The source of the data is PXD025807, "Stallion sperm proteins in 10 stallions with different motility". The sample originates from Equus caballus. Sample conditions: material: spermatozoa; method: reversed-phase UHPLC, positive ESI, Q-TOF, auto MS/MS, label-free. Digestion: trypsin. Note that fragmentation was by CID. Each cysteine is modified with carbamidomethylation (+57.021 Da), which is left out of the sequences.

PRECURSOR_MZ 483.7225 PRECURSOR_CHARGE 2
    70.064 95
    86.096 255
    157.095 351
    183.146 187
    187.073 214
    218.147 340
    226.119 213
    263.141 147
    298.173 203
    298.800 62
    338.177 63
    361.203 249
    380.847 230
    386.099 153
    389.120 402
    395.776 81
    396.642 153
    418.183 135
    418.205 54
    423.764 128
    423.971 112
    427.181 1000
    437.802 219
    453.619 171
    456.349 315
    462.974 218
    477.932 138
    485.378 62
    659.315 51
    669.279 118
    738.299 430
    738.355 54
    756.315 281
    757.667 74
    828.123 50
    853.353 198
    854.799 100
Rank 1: LPSGNCYR
How sure: 0.90
Mods: only the fixed ones; Precursor error: -8.7 ppm; Share of listed intensity explained: 41%; Backbone bonds with an ion: 4 of 7; Observed mass: 965.430 Da
Peaks accounted for:
70.064 → P immonium
86.096 → L/I immonium
183.146 → a2
298.173 → b3
338.177 → y2
418.183 → y7-H2O(2+)
427.181 → y7(2+)
669.279 → y5
738.299 → y6-H2O
756.315 → y6
853.353 → y7